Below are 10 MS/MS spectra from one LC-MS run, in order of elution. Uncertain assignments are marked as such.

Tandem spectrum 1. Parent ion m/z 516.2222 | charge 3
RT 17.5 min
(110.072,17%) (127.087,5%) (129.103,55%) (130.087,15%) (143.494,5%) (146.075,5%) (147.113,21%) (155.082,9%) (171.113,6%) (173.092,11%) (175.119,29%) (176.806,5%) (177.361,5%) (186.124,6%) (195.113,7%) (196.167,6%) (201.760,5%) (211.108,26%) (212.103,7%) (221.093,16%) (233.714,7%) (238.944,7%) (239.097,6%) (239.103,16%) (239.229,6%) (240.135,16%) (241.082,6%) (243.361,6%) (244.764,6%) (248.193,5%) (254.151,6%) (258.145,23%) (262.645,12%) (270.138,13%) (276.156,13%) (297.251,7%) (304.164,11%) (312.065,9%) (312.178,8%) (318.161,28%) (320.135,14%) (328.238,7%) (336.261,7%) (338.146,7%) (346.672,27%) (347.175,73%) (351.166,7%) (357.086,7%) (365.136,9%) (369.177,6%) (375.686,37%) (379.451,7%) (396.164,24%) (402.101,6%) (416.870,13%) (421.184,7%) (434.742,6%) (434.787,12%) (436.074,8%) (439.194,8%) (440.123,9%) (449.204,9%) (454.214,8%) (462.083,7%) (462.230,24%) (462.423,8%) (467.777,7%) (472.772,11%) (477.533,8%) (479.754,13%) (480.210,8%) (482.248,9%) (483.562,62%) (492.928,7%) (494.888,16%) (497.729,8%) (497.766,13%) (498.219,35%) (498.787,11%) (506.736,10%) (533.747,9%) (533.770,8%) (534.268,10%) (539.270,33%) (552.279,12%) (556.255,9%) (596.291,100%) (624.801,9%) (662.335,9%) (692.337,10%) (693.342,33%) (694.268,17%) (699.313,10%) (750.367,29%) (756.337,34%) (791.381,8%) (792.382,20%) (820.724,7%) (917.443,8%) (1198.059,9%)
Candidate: AEHTLM(ox)GPGGS(ph)THR [medium] / AEHTLM(ox)GPGGST(ph)HR [very low]
Labelled peaks under the best match: 110.07 [imm. H]; 127.09 [internal-GP-CO]; 155.08 [internal-GP]; 173.09 [a(2)+]; 175.12 [y(1)+]; 212.10 [internal-GPG]; 270.14 [y(5)-H3PO4++]; 312.18 [y(2)+]; 320.14 [b(3)-H2O+]; 338.15 [b(3)+]; 347.18 [y(7)-H3PO4++]; 375.69 [y(8)-H3PO4++]; 396.16 [y(7)++]; 421.18 [b(4)-H2O+]; 439.19 [b(4)+]; 449.20 [y(9)-H3PO4++]; 482.25 [y(4)-H3PO4+]; 483.56 [p-H3PO4+++]; 494.89 [p-CH4SO+++]; 534.27 [b(5)-H2O+]; 539.27 [y(5)-H3PO4+]; 552.28 [b(5)+]; 596.29 [y(6)-H3PO4+]; 624.80 [y(12)-H3PO4++]; 692.34 [b(7)-CH4SO+]; 693.34 [y(7)-H3PO4+]; 694.27 [y(6)+]; 699.31 [b(6)+]; 750.37 [y(8)-H3PO4+]; 756.34 [b(7)+]

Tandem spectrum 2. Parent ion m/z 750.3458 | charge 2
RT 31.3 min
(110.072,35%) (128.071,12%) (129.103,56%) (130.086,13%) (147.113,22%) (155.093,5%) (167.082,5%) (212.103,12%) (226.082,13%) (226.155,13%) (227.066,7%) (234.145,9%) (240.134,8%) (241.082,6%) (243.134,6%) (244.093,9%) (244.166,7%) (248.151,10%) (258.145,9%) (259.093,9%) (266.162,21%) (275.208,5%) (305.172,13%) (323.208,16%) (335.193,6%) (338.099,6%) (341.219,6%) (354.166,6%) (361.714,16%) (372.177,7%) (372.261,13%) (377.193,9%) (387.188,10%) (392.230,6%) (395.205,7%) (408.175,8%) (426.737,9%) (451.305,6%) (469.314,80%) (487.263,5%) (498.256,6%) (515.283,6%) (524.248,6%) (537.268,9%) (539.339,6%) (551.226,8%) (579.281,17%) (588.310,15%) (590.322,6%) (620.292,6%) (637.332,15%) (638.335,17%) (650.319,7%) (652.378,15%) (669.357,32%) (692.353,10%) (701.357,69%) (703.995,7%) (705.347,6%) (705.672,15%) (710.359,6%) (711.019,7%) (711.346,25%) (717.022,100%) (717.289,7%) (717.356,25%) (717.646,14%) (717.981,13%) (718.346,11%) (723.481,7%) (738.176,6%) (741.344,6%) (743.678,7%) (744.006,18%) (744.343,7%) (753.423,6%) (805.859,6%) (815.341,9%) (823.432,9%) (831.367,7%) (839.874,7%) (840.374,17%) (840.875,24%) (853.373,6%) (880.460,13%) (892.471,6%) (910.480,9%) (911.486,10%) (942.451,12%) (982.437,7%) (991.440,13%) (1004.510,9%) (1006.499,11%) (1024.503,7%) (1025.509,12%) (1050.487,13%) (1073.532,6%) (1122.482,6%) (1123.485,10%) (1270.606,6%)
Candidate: ASAVS(ph)PEKAPM(ox)TSK [fairly high]
Bonds covered: 6 of 13
Labelled peaks: 129.10 [y(1)-H2O+]; 130.09 [y(1)-NH3+]; 147.11 [y(1)+]; 212.10 [b(3)-H2O+]; 234.15 [y(2)+]; 335.19 [y(3)+]; 515.28 [y(5)-CH4SO+]; 537.27 [y(10)-H3PO4++]; 579.28 [y(5)+]; 650.32 [y(6)+]; 701.36 [p-H3PO4++]; 718.35 [p-CH4SO++]; 741.34 [p-H2O++]; 823.43 [b(9)-H3PO4+]; 1004.51 [y(9)+]; 1073.53 [y(10)-H3PO4+]

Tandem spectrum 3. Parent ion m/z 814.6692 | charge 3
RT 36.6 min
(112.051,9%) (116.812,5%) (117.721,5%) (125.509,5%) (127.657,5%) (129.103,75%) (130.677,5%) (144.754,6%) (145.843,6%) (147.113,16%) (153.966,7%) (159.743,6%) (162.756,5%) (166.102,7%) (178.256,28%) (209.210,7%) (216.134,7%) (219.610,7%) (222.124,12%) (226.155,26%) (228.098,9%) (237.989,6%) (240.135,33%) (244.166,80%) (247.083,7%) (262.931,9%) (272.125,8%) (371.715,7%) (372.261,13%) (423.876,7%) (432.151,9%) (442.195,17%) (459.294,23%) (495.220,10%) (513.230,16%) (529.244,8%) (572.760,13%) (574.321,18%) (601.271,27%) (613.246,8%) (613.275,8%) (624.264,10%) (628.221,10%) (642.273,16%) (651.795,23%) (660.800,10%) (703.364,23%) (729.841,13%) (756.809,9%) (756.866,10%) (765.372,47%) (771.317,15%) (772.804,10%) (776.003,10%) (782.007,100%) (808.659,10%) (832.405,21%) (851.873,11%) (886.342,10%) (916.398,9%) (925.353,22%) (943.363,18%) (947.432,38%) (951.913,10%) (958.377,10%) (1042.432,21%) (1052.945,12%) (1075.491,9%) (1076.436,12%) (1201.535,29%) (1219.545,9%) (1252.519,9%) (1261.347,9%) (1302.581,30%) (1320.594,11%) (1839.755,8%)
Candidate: (pyro)-QKSDAEEDGVTGS(ph)QDEEDSKPK [high]
Bonds covered: 17 of 21
Labelled peaks: 129.10 [y(1)-H2O+]; 147.11 [y(1)+]; 216.13 [internal-KS]; 222.12 [b(2)-H2O+]; 226.16 [y(2)-H2O+]; 240.14 [b(2)+]; 244.17 [y(2)+]; 272.13 [internal-DGV]; 372.26 [y(3)+]; 442.20 [b(4)+]; 459.29 [y(4)+]; 495.22 [b(5)-H2O+]; 513.23 [b(5)+]; 529.24 [y(9)-H2O++]; 572.76 [y(10)-H3PO4++]; 574.32 [y(5)+]; 601.27 [y(11)-H3PO4++]; 624.26 [b(6)-H2O+]; 642.27 [b(6)+]; 651.80 [y(12)-H3PO4++]; 703.36 [y(6)+]; 729.84 [y(14)-H3PO4++]; 756.81 [b(15)-H3PO4++]; 771.32 [b(7)+]; 782.01 [p-H3PO4+++]; 808.66 [p-H2O+++]; 832.41 [y(7)+]; 851.87 [y(16)-H3PO4++]; 886.34 [b(8)+]; 916.40 [y(17)-H3PO4++]; 925.35 [b(9)-H2O+]; 943.36 [b(9)+]; 947.43 [y(8)+]; 951.91 [y(18)-H3PO4++]; 1042.43 [b(10)+]; 1052.95 [y(20)-H3PO4++]; 1075.49 [y(9)+]; 1201.54 [y(11)-H3PO4+]; 1302.58 [y(12)-H3PO4+]

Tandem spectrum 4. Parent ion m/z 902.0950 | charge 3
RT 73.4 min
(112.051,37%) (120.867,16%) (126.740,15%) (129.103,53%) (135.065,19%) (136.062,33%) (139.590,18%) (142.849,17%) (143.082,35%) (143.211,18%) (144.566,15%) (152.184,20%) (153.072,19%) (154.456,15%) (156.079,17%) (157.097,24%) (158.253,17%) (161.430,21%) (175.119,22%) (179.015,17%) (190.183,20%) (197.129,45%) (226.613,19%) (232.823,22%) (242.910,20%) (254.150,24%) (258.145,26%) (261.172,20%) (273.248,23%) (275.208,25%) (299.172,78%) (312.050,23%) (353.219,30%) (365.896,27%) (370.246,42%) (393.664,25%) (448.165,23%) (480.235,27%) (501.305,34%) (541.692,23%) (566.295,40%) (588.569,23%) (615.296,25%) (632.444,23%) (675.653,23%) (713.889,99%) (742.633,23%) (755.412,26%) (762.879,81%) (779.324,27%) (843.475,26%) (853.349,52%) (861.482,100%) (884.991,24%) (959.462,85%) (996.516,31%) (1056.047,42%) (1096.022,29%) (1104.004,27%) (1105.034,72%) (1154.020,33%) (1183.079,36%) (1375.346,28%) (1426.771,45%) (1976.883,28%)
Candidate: AAVGVTGNDITT(ph)PPNKEPPPS(ph)PEKK [medium] / AAVGVT(ph)GNDITTPPNKEPPPS(ph)PEKK [very low] / AAVGVTGNDIT(ph)TPPNKEPPPS(ph)PEKK [very low]
Labelled peaks under the best match: 129.10 [y(1)-H2O+]; 143.08 [b(2)+]; 258.15 [internal-GVT]; 275.21 [y(2)+]; 299.17 [b(4)+]; 480.24 [y(8)++]; 501.31 [y(4)+]; 566.30 [internal-PPNKE]; 713.89 [y(13)-H3PO4++]; 762.88 [y(13)++]; 861.48 [y(8)-H3PO4+]; 959.46 [y(8)+]; 1105.03 [y(20)-H3PO4++]; 1154.02 [y(20)++]; 1183.08 [y(22)-H3PO4++]; 1426.77 [y(13)-H3PO4+]

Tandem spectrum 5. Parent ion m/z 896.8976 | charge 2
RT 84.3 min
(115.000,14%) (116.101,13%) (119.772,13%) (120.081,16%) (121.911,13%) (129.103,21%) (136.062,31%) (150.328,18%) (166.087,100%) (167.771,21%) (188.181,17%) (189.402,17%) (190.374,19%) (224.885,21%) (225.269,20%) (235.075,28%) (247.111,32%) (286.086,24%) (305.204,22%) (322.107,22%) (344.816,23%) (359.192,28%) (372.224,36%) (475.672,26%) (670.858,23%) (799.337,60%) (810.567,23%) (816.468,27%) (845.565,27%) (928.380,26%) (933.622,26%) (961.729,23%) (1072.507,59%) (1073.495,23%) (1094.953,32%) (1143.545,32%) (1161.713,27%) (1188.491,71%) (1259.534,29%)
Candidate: VM(ox)SSLAPYNSSTS(ph)PQK [low] / VM(ox)SSLAPYNSS(ph)TSPQK [very low] / VM(ox)SSLAPYNS(ph)STSPQK [very low] / VM(ox)SSLAPY(ph)NSSTSPQK [very low]
Labelled peaks under the best match: 129.10 [y(1)-H2O+]; 247.11 [b(2)+]; 372.22 [y(3)+]; 928.38 [y(8)+]; 1188.49 [y(10)+]; 1259.53 [y(11)+]

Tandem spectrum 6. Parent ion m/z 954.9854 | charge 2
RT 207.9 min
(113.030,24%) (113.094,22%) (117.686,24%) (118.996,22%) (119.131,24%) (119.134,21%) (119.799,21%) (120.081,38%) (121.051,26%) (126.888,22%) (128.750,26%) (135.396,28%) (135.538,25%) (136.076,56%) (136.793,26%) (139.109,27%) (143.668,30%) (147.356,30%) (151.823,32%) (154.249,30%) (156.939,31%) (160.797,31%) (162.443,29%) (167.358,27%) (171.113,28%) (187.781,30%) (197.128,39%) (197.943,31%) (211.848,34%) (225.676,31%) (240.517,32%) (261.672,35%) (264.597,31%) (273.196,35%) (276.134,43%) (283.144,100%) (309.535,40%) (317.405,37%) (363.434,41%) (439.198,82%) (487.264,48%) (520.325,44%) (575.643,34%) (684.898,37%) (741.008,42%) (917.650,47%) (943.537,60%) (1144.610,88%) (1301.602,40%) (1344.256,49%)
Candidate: GLSLGS(ph)AVNSPVLFSPAGR [very low] / GLS(ph)LGSAVNSPVLFSPAGR [very low]
Labelled peaks under the best match: 120.08 [imm. F]; 171.11 [b(2)+]; 487.26 [y(5)+]; 943.54 [y(9)+]; 1144.61 [y(11)+]

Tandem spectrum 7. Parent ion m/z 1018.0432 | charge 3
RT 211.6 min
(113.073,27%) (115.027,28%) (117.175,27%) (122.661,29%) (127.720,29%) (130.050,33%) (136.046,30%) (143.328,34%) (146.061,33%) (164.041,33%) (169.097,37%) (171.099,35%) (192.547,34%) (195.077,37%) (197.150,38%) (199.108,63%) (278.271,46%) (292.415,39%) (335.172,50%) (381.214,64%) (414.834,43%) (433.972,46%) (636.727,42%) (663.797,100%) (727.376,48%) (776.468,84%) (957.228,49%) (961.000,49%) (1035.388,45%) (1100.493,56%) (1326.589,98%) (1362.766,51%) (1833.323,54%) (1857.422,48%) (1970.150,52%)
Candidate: (pyro)-QDEDS(ph)DSEM(ox)GPPTEEPEEEDGAAFSFK [very low] / (pyro)-QDEDSDS(ph)EM(ox)GPPTEEPEEEDGAAFSFK [very low] / (pyro)-QDEDSDSEM(ox)GPPT(ph)EEPEEEDGAAFSFK [very low]
Labelled peaks under the best match: 381.21 [y(3)+]; 663.80 [y(12)++]; 727.38 [y(7)+]; 1100.49 [y(10)+]; 1326.59 [y(12)+]

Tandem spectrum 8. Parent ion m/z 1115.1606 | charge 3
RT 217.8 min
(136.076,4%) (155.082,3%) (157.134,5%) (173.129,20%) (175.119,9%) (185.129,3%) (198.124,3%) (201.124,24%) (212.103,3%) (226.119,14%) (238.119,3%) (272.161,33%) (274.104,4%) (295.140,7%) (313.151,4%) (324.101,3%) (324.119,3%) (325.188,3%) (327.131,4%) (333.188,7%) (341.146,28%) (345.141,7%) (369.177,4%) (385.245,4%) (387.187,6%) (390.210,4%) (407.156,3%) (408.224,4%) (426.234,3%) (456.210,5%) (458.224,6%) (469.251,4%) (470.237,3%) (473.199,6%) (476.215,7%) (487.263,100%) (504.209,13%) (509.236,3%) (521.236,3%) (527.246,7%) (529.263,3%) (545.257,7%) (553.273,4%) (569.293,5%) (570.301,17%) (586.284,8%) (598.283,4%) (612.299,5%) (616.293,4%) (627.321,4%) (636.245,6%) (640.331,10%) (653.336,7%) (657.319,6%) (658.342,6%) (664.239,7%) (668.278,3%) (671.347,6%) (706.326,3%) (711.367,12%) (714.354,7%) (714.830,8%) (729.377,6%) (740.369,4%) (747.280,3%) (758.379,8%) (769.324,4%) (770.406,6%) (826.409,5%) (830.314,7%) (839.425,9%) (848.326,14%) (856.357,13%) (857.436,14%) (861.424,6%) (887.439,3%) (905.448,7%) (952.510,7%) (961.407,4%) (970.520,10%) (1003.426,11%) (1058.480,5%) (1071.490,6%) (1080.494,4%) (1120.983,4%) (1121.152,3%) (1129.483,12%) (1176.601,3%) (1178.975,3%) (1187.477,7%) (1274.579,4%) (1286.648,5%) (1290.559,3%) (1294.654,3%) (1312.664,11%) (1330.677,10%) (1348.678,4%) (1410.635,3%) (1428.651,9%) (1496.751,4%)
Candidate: TVAISDAAQLPQDYC(cam)TT(ph)PGGTLFSTT(ph)PGGTR [medium] / TVAISDAAQLPQDYC(cam)T(ph)TPGGTLFSTT(ph)PGGTR [very low] / TVAISDAAQLPQDY(ph)C(cam)TTPGGTLFSTT(ph)PGGTR [very low]
Labelled peaks under the best match: 136.08 [imm. Y]; 155.08 [internal-PG]; 157.13 [internal-AI-CO]; 173.13 [a(2)+]; 175.12 [y(1)+]; 185.13 [internal-AI]; 198.12 [internal-PQ-CO]; 201.12 [b(2)+]; 212.10 [internal-PGG]; 226.12 [internal-PQ]; 272.16 [b(3)+]; 274.10 [internal-SDA]; 313.15 [internal-PGGT]; 324.10 [internal-YC(cam)]; 333.19 [y(3)+]; 341.15 [internal-PQD]; 345.14 [internal-SDAA]; 385.25 [b(4)+]; 387.19 [internal-AISD]; 390.21 [y(4)+]; 407.16 [internal-QDY]; 426.23 [internal-PGGTL]; 469.25 [y(5)-H2O+]; 470.24 [y(5)-NH3+]; 487.26 [y(5)+]; 504.21 [internal-PQDY]; 569.29 [b(6)-H2O+]; 570.30 [y(6)-H3PO4+]; 640.33 [b(7)-H2O+]; 658.34 [b(7)+]; 664.24 [internal-PQDYC(cam)]; 668.28 [y(6)+]; 671.35 [y(7)-H3PO4+]; 711.37 [b(8)-H2O+]; 714.83 [y(14)++]; 729.38 [b(8)+]; 758.38 [y(8)-H3PO4+]; 769.32 [y(7)+]; 839.43 [b(9)-H2O+]; 856.36 [y(8)+]; 857.44 [b(9)+]; 905.45 [y(9)-H3PO4+]; 952.51 [b(10)-H2O+]; 970.52 [b(10)+]; 1003.43 [y(9)+]; 1176.60 [y(12)-H3PO4+]; 1178.98 [y(21)-NH3++]; 1187.48 [y(21)++]; 1274.58 [y(12)+]; 1330.68 [y(14)-H3PO4+]; 1410.64 [y(14)-H2O+]; 1428.65 [y(14)+]

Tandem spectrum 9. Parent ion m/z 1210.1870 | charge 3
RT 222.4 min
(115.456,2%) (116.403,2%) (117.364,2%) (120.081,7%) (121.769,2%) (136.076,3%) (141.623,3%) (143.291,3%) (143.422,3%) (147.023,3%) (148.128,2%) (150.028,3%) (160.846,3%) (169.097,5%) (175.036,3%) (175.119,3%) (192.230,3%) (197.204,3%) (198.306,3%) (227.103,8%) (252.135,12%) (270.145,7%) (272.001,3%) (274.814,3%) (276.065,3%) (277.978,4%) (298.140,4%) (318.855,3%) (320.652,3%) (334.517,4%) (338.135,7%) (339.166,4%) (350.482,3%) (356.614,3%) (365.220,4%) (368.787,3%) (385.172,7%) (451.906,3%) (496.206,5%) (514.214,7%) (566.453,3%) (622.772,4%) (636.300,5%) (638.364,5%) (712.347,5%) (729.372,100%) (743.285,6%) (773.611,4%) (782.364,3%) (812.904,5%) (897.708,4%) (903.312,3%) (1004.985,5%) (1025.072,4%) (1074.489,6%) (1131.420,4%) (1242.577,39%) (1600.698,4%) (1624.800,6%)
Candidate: DSDS(ph)GDALC(cam)DLYVEPEASPATLPATEDPPC(cam)LSR [low] / DS(ph)DSGDALC(cam)DLYVEPEASPATLPATEDPPC(cam)LSR [low]
Labelled peaks under the best match: 136.08 [imm. Y]; 169.10 [internal-PA]; 175.12 [y(1)+]; 227.10 [internal-EP]; 252.14 [internal-PAT-H2O]; 270.15 [internal-PAT]; 276.07 [internal-C(cam)D]; 298.14 [internal-PEA]; 385.17 [internal-PEAS]; 514.21 [internal-PATED]; 712.35 [y(6)-NH3+]; 729.37 [y(6)+]; 743.29 [b(8)-H3PO4+]; 812.90 [y(15)++]; 903.31 [b(9)-H3PO4+]; 1004.99 [y(19)++]; 1074.49 [y(9)+]; 1131.42 [b(11)-H3PO4+]; 1242.58 [y(11)+]; 1624.80 [y(15)+]

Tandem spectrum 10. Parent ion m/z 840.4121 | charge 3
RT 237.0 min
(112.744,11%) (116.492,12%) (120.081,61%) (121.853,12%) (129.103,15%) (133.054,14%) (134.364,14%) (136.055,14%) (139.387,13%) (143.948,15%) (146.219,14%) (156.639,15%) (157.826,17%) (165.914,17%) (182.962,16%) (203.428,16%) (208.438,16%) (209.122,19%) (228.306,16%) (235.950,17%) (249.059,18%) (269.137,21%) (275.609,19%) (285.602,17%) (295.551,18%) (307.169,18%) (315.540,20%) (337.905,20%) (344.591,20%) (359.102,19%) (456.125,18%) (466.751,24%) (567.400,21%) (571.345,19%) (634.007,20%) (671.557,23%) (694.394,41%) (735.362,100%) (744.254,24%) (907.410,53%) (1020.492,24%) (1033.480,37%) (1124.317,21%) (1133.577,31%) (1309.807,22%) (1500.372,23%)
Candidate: IPS(ph)PIGFPSGPQQLLGDPFQGMR [fairly high] / IPSPIGFPS(ph)GPQQLLGDPFQGMR [very low]
Bonds covered: 5 of 22
Labelled peaks under the best match: 120.08 [imm. F]; 694.39 [b(7)-H3PO4+]; 735.36 [y(6)+]; 907.41 [y(8)+]; 1020.49 [y(9)+]; 1033.48 [b(10)+]; 1133.58 [y(10)+]

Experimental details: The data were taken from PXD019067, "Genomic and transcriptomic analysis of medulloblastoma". Origin (species): Mus musculus. Proteolysis was carried out with trypsin. Measured on LTQ Orbitrap Elite.